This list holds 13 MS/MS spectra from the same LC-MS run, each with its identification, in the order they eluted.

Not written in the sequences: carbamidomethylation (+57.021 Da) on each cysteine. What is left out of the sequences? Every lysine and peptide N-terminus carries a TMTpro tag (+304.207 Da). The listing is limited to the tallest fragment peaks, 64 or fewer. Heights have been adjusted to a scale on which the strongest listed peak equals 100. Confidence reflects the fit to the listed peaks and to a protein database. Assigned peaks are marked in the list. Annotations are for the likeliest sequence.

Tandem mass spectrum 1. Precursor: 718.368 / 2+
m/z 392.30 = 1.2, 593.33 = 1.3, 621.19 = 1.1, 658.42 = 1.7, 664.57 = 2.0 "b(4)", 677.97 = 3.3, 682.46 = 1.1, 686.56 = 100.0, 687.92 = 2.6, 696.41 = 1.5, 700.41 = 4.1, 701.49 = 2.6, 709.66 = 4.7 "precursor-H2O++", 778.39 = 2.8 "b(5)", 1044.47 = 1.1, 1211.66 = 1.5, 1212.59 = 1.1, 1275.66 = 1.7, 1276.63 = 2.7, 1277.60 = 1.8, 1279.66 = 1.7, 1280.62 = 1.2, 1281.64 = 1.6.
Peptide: SANSNPAM(ox)APR [fairly high]
Mods: oxidation on M8
Backbone bonds with an ion: 2 of 10
Taxon: Rattus norvegicus
Measured neutral mass: 1434.721 Da
Order not fixed by the main ion series: S1-S4, P6-R11

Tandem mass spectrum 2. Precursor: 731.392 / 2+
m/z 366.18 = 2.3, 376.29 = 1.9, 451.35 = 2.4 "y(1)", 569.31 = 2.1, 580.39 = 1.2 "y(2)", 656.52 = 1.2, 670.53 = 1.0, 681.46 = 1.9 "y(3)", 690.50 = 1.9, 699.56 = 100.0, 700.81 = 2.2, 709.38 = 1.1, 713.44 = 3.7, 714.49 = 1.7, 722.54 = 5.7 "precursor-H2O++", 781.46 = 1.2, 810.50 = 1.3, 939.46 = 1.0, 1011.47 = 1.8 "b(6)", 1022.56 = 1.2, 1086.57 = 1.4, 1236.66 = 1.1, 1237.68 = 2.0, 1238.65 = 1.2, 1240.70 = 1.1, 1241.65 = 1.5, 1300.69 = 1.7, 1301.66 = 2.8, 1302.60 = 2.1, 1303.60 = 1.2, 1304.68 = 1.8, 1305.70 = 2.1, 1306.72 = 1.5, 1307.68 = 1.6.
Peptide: AM(ox)EETEK [fairly high]
Mods: oxidation on M2
Backbone bonds with an ion: 3 of 6
Taxon: Rattus norvegicus
Measured neutral mass: 1460.769 Da
Order not fixed by the main ion series: A1-E4

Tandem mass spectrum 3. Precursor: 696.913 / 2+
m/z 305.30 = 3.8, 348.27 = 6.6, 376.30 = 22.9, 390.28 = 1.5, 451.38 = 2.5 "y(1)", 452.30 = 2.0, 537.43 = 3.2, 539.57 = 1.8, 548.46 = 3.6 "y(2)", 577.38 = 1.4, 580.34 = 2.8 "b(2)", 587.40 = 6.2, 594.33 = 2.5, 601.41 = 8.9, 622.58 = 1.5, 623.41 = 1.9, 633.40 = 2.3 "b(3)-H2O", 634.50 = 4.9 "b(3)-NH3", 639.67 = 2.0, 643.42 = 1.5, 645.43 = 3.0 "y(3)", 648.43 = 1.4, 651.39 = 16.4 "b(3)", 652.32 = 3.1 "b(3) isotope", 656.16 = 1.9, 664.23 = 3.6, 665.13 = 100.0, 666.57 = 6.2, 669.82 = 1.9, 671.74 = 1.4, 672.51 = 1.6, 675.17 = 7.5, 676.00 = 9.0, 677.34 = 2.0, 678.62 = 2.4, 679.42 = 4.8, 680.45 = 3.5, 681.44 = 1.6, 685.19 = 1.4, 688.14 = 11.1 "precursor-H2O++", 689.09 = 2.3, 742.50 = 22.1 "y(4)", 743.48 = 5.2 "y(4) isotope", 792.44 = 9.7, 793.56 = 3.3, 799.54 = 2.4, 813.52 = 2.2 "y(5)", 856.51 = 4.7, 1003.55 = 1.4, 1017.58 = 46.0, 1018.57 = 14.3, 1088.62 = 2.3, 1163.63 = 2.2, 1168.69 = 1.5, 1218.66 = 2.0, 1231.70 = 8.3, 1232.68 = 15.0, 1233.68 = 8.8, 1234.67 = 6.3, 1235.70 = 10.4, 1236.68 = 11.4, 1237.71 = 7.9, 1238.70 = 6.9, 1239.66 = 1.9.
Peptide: M(ox)QAPPPK [fairly high]
Mods: oxidation on M1
Backbone bonds with an ion: 5 of 6
Measured neutral mass: 1391.811 Da
Order not fixed by the main ion series: M1-Q2

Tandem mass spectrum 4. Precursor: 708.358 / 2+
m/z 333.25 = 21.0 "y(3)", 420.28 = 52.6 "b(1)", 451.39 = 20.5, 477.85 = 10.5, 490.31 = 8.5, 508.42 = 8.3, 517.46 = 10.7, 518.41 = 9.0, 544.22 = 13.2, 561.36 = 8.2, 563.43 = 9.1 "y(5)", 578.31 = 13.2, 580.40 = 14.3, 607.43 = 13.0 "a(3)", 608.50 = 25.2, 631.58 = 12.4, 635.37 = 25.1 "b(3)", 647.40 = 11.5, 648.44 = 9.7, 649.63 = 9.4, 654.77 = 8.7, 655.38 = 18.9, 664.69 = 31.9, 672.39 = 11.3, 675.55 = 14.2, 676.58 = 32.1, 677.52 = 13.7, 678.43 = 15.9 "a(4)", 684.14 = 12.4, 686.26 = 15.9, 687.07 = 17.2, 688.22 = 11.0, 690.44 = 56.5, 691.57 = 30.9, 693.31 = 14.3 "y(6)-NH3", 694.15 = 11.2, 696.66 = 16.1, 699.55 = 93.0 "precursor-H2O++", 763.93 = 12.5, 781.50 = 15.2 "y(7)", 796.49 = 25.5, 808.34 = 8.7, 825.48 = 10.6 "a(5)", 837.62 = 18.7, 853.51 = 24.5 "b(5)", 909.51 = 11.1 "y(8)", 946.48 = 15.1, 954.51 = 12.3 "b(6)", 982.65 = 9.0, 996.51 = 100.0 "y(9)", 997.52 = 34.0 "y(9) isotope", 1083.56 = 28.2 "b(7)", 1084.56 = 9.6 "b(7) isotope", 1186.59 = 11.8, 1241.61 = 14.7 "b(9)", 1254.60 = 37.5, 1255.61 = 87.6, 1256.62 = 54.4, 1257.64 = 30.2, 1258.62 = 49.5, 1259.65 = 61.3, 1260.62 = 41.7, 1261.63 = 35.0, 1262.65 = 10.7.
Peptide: DSQAFTESAR [high]
Mods: only the fixed ones
Backbone bonds with an ion: 7 of 9
Taxon: Rattus norvegicus
Measured neutral mass: 1414.701 Da
Order not fixed by the main ion series: A4-F5, S8-A9

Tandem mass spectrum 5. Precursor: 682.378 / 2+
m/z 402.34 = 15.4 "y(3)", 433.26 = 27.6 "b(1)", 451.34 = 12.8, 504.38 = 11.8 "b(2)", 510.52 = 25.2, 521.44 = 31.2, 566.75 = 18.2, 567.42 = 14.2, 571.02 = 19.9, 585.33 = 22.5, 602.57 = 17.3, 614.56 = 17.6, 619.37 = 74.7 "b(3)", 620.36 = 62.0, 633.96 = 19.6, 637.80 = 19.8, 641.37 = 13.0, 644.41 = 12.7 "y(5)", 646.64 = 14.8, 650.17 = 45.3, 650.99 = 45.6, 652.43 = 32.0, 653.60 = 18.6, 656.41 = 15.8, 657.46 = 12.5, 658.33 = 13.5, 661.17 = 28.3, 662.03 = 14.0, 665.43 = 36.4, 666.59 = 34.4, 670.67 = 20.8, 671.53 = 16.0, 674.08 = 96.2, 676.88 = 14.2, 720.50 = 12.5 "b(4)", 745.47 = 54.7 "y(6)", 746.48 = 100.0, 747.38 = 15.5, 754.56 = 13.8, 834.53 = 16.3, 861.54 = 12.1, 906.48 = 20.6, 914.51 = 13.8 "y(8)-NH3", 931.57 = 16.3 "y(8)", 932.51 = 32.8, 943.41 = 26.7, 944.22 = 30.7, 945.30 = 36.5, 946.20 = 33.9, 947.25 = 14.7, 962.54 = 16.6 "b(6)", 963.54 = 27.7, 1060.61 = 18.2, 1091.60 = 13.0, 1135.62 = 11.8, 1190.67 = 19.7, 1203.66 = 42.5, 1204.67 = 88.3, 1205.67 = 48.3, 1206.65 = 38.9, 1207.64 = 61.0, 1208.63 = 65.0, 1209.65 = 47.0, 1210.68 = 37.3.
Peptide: QADTLEQVR [fairly high]
Mods: only the fixed ones
Backbone bonds with an ion: 5 of 8
Taxon: Rattus norvegicus
Measured neutral mass: 1362.741 Da
Order not fixed by the main ion series: L5-E6, Q7-R9

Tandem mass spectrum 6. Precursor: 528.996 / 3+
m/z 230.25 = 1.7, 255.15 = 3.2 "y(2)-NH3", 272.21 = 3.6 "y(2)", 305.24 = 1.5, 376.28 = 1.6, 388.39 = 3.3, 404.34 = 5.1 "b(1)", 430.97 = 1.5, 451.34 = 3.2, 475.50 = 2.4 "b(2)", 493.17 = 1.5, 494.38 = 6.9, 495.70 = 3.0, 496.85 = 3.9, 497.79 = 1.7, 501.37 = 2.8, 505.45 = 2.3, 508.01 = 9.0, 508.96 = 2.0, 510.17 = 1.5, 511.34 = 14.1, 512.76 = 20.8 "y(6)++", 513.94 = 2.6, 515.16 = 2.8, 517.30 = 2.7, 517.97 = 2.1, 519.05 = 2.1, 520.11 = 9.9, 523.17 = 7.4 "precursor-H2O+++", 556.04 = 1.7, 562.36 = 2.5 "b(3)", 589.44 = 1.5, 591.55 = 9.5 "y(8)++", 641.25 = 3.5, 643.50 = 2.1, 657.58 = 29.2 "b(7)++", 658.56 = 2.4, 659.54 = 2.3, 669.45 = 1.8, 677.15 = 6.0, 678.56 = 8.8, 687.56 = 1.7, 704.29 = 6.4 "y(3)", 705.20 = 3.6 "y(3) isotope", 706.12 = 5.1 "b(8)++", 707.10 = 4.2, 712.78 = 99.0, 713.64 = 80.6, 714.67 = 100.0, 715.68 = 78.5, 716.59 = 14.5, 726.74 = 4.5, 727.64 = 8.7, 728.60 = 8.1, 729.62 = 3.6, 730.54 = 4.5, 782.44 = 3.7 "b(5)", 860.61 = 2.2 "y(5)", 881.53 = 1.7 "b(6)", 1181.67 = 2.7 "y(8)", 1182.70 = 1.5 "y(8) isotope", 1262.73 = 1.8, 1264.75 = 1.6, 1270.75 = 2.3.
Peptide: VASYGVKPR [fairly high]
Mods: only the fixed ones
Backbone bonds with an ion: 8 of 8
Measured neutral mass: 1583.966 Da
Order not fixed by the main ion series: none

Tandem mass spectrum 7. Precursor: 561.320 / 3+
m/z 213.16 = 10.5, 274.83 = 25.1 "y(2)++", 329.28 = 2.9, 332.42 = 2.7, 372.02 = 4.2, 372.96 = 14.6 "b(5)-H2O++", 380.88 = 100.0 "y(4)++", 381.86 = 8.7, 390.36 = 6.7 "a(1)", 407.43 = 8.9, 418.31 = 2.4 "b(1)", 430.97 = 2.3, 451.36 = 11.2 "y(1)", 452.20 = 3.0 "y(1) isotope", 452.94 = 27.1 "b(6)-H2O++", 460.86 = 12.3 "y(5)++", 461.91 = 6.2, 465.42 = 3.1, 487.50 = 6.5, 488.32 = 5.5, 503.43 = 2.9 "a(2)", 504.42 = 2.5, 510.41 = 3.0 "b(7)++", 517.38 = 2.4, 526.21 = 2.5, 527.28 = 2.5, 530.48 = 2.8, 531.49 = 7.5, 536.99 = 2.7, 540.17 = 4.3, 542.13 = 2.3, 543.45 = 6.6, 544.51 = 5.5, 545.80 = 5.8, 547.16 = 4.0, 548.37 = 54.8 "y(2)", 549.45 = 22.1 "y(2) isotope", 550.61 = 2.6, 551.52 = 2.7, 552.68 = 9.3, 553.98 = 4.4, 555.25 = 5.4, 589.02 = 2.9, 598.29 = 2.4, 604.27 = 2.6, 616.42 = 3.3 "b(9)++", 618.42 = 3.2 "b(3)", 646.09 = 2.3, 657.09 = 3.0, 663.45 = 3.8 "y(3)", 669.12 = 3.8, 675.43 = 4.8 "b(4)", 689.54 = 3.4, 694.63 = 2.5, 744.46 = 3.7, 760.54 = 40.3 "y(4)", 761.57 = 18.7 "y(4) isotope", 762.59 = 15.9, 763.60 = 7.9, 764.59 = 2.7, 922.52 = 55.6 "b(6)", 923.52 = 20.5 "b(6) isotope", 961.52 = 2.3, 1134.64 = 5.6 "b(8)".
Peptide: ILSGSCPDPK [high]
Mods: only the fixed ones
Backbone bonds with an ion: 8 of 9
Taxon: Rattus norvegicus
Measured neutral mass: 1680.938 Da
Order not fixed by the main ion series: L2-S3

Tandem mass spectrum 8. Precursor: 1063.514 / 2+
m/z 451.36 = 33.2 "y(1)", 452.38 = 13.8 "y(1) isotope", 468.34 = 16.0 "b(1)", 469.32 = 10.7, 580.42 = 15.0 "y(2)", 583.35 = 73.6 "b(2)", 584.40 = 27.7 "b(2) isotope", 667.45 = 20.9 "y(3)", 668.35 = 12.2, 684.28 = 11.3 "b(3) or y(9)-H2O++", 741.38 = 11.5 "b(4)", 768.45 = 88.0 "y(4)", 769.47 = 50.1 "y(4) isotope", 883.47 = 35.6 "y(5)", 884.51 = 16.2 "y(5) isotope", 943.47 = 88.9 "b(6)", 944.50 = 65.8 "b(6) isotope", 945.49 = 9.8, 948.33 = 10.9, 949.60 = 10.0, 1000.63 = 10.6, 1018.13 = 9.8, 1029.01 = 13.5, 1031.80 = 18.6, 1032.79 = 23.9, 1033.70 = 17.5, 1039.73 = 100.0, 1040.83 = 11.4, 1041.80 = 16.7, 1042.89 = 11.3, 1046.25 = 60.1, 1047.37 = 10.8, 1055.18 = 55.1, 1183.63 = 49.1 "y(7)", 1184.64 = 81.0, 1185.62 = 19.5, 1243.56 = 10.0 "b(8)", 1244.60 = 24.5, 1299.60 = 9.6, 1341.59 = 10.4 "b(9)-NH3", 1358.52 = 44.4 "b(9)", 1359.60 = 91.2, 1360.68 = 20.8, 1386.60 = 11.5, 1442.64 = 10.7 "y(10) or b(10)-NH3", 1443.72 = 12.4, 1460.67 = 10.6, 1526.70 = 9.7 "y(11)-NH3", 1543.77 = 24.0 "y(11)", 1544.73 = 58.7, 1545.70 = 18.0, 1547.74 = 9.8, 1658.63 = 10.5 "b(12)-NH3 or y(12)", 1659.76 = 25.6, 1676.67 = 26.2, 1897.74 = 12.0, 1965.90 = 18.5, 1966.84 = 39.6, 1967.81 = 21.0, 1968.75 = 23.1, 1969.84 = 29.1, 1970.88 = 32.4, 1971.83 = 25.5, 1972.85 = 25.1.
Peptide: YDTGSDNWDTSEK [high]
Mods: only the fixed ones
Backbone bonds with an ion: 9 of 12
Taxon: Rattus norvegicus
Measured neutral mass: 2125.013 Da
Order not fixed by the main ion series: T3-G4, S5-D6, N7-W8

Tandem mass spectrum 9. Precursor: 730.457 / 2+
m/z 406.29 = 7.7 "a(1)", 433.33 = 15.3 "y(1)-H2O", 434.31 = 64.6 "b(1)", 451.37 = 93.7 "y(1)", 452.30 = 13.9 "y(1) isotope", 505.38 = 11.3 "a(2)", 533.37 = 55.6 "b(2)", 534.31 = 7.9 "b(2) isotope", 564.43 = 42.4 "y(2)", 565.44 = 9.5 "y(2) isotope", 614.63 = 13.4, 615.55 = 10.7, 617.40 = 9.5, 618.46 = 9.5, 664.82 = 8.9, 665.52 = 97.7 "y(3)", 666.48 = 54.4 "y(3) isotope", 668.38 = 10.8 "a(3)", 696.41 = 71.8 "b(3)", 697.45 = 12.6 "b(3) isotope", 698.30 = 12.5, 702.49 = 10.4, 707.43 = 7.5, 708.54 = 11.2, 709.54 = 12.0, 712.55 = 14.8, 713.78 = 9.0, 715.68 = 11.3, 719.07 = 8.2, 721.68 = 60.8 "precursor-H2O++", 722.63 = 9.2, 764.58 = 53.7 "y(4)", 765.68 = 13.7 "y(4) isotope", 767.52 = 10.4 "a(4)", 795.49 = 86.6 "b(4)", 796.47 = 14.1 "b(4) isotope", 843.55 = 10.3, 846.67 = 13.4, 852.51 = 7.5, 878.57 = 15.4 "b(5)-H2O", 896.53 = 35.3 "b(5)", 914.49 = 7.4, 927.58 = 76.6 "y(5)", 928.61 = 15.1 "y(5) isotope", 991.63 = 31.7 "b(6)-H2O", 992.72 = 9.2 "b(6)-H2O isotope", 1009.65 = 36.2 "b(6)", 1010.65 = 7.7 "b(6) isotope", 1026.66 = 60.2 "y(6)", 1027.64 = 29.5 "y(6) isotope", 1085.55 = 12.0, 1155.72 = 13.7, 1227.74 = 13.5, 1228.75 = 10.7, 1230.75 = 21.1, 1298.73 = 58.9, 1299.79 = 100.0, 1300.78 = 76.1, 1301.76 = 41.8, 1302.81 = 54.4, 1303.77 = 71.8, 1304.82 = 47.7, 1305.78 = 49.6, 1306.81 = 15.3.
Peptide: EVYVTLK [high]
Mods: only the fixed ones
Backbone bonds with an ion: 6 of 6
Taxon: Rattus norvegicus
Measured neutral mass: 1458.899 Da
Order not fixed by the main ion series: none

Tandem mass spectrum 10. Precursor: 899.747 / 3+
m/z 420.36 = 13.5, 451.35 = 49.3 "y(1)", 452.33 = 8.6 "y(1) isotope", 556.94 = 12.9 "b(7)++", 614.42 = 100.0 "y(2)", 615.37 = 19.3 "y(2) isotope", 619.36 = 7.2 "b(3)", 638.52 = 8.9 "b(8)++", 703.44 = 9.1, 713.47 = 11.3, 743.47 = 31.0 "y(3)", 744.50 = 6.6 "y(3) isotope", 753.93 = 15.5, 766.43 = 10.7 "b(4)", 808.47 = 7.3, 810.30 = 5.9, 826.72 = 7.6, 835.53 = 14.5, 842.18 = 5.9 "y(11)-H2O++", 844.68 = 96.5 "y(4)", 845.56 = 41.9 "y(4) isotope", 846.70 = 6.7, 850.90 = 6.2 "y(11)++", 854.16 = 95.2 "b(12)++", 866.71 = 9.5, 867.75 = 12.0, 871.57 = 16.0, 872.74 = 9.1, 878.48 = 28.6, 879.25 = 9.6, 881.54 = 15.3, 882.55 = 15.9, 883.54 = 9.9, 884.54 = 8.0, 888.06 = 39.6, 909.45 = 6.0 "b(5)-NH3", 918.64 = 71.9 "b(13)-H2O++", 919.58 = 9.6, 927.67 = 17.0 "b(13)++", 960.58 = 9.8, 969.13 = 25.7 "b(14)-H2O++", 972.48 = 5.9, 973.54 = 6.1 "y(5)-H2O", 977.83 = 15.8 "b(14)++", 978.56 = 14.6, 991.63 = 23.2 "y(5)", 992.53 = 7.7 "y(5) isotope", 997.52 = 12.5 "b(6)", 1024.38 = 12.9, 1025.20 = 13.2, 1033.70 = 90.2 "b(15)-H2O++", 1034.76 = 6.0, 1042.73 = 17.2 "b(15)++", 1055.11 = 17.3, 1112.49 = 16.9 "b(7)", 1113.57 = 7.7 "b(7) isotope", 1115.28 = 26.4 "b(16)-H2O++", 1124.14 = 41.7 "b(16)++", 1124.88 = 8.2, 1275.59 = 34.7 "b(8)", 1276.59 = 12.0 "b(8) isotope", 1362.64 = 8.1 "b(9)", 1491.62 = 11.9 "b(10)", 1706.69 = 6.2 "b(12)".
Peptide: GQEM(ox)CADYSENTFTEYK [high]
Mods: oxidation on M4
Backbone bonds with an ion: 12 of 16
Taxon: Rattus norvegicus
Measured neutral mass: 2696.219 Da
Order not fixed by the main ion series: G1-E3, C5-A6, N11-T12

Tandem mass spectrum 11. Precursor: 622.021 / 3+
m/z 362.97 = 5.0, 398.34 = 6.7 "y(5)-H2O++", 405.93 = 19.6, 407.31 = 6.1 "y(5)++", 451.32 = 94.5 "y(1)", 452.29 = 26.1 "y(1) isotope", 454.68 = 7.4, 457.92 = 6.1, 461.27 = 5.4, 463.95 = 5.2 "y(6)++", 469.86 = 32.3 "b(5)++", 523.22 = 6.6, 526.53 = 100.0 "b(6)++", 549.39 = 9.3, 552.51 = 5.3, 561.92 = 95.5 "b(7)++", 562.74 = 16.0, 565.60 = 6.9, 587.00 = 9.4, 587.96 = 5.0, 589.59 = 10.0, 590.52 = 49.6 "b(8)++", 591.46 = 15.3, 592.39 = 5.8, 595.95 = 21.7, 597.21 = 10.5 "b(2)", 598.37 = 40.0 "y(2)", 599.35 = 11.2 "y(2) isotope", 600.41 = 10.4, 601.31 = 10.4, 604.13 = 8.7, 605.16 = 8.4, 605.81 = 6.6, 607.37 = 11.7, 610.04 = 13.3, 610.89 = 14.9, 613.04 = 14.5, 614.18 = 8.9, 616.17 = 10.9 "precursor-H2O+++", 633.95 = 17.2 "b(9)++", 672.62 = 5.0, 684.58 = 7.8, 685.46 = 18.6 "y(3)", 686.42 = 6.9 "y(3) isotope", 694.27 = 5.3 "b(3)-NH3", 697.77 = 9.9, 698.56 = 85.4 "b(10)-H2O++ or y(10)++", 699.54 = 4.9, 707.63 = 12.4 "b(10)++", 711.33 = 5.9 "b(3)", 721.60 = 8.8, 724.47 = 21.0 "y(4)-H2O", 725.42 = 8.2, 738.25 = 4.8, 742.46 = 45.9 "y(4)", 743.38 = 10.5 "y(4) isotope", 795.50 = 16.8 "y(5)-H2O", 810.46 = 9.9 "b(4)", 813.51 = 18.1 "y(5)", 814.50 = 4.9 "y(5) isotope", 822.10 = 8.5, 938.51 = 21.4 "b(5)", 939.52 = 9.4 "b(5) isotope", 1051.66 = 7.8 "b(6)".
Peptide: YENVQIAGSFK [high]
Mods: only the fixed ones
Backbone bonds with an ion: 9 of 10
Taxon: Rattus norvegicus
Measured neutral mass: 1863.041 Da
Order not fixed by the main ion series: Y1-E2

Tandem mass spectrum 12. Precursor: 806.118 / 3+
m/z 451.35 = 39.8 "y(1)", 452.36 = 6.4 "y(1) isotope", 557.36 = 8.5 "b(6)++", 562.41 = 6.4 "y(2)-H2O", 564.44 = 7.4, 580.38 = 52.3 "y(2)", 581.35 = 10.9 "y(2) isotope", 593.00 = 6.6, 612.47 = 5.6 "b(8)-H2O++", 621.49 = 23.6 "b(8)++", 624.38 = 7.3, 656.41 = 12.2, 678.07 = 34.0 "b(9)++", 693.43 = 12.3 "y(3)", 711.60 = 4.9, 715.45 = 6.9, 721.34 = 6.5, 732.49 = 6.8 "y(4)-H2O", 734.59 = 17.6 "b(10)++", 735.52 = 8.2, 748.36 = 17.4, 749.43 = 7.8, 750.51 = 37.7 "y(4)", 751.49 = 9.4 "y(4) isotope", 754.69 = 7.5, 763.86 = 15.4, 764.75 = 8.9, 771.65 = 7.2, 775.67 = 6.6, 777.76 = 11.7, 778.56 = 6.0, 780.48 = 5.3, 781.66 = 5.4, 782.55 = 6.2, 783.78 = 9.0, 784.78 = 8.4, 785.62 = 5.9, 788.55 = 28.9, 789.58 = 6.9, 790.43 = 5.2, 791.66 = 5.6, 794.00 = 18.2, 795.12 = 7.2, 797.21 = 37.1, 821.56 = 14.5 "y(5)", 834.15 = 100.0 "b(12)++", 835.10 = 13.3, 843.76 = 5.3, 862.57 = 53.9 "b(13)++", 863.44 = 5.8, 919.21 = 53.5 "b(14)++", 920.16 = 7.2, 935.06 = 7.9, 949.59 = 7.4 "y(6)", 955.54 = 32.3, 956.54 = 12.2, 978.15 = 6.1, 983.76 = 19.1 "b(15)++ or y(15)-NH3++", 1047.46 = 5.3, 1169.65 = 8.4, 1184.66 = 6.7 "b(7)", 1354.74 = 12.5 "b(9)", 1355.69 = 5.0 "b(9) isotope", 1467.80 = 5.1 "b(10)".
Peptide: EEFQQFAGILQAGIEK [high]
Mods: only the fixed ones
Backbone bonds with an ion: 10 of 15
Taxon: Rattus norvegicus
Measured neutral mass: 2415.332 Da
Order not fixed by the main ion series: E1-F6

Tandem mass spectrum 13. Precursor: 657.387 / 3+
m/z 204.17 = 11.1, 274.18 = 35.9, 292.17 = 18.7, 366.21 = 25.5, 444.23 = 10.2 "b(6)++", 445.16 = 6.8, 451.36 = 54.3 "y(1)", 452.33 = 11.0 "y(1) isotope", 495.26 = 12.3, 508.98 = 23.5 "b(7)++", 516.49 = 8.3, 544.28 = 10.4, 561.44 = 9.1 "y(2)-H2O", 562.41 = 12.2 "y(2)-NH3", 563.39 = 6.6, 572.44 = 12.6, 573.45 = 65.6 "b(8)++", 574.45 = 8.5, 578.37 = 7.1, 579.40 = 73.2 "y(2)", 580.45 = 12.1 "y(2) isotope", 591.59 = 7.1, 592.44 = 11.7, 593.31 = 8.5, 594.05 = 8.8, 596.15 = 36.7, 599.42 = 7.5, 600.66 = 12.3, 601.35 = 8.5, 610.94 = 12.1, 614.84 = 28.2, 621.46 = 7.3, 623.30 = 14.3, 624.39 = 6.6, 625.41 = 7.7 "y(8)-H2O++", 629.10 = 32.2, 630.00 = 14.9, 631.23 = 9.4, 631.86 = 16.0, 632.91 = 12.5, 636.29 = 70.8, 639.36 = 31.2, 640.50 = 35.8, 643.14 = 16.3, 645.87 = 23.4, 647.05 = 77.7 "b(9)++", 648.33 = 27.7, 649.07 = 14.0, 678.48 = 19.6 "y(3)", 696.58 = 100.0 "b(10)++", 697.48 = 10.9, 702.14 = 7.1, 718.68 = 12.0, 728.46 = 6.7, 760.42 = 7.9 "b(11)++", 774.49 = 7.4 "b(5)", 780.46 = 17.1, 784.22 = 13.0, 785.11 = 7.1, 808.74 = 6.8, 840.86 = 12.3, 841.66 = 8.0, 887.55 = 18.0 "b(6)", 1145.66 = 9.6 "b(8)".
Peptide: AVLDAIEEFVQK [fairly high]
Mods: only the fixed ones
Backbone bonds with an ion: 7 of 11
Measured neutral mass: 1969.139 Da
Order not fixed by the main ion series: A1-A5

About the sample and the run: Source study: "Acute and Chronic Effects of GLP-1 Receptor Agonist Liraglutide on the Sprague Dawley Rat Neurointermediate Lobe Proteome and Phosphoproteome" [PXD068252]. Source organism: Rattus norvegicus. Trypsin digestion, TMTpro 16-plex labelling, high pH reversed-phase fractionation (20 fractions), optional TiO2/FeNTA phosphopeptide enrichment, nano-LC-MS/MS on Orbitrap Fusion Lumos. Sample conditions: material: neurointermediate lobe of pituitary; strain: Sprague Dawley; fraction: 12. Proteins were cut into peptides with trypsin. Note that the data were acquired on Orbitrap Fusion Lumos with CID fragmentation. Expect fragment mass errors of up to 0.5 m/z.